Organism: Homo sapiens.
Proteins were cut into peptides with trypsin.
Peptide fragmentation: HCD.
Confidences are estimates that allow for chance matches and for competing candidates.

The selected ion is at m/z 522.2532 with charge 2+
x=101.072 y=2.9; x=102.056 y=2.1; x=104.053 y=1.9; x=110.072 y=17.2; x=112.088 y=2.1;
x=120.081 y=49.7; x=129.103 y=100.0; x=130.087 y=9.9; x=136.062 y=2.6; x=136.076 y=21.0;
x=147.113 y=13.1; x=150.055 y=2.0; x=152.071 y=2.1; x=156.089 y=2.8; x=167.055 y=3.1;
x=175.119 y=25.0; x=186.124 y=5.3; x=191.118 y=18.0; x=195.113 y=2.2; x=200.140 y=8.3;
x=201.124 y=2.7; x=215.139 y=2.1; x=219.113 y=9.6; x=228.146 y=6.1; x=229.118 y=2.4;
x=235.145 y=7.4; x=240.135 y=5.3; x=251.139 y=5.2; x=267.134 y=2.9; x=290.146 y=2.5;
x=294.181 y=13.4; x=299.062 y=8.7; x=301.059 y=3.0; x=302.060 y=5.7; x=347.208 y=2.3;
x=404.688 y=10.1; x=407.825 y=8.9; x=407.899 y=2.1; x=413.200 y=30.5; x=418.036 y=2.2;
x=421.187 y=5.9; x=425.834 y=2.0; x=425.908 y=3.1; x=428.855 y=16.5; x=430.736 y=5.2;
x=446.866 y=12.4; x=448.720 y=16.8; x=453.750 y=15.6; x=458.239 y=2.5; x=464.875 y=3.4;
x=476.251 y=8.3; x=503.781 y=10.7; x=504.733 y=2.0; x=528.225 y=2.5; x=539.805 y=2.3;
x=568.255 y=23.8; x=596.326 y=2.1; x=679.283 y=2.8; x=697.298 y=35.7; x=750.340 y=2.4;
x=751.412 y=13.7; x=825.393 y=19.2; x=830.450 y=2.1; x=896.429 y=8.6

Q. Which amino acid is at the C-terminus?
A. R, that is, arginine.

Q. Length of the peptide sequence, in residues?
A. It contains 8 residues.

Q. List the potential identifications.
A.
#1 FAKEFMDR (99%)

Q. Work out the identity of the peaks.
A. 120.081 Imm-F | 697.298 y5 | 413.200 y6^2 | 175.119 y1 | 568.255 y4 | 825.393 y6 | 191.118 a2 | 448.720 y7^2 | 404.688 y6-NH3^2 | 219.113 b2 | 896.429 y7 | 200.140 internal-AK | 476.251 b4 | 421.187 y3 | 679.283 y5-H2O | 458.239 b4-H2O | 290.146 y2 | 347.208 b3 | 112.088 Imm-R-NH3 | 102.056 Imm-E | 104.053 Imm-M